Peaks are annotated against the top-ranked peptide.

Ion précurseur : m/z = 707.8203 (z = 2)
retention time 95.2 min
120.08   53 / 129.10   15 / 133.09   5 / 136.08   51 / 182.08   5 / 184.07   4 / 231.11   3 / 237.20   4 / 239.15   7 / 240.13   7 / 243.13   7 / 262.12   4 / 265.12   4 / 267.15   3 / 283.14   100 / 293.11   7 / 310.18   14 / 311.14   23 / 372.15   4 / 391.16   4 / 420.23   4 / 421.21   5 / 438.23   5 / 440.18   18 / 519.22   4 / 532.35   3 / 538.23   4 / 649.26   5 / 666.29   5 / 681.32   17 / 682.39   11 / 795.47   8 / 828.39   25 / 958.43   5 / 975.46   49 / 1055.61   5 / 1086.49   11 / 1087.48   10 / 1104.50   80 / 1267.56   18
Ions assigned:
immonium F	120.08
immonium Y	136.08
y1	182.08
internal-FN	262.12
internal-YE-CO	265.12
a2	283.14
internal-YE	293.11
y2	310.18
b2	311.14
internal-NEQ	372.15
internal-FNE	391.16
y3-H2O	420.23
y3-NH3	421.21
y3	438.23
b3	440.18
internal-FNEQ	519.22
internal-EFFN	538.23
y5	681.32
y6	828.39
y7-NH3	958.43
y7	975.46
y8-H2O	1086.49
y8-NH3	1087.48
y8	1104.50
y9	1267.56
Sequences that fit:
1. FYEFFNEQKY: 99%
Error: +1.4 ppm
Explained intensity: 85%
Bond coverage: 8 of 9
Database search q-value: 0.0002
Organism: Homo sapiens
Neutral mass: 1413.626 Da

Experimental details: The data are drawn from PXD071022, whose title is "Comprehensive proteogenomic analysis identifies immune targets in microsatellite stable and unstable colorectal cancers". The biological source of the sample is Homo sapiens. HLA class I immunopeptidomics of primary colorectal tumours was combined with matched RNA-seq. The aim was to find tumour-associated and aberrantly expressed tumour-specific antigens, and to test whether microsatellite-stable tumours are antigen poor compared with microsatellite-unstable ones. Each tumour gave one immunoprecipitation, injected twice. Sample details: material: primary tumor tissue (colon); clinical group: colorectal adenocarcinoma; extract: HLA class I peptides (W6/32 immunoprecipitation). The peptides were analyzed without enzymatic digestion. Instrument: Orbitrap Ascend.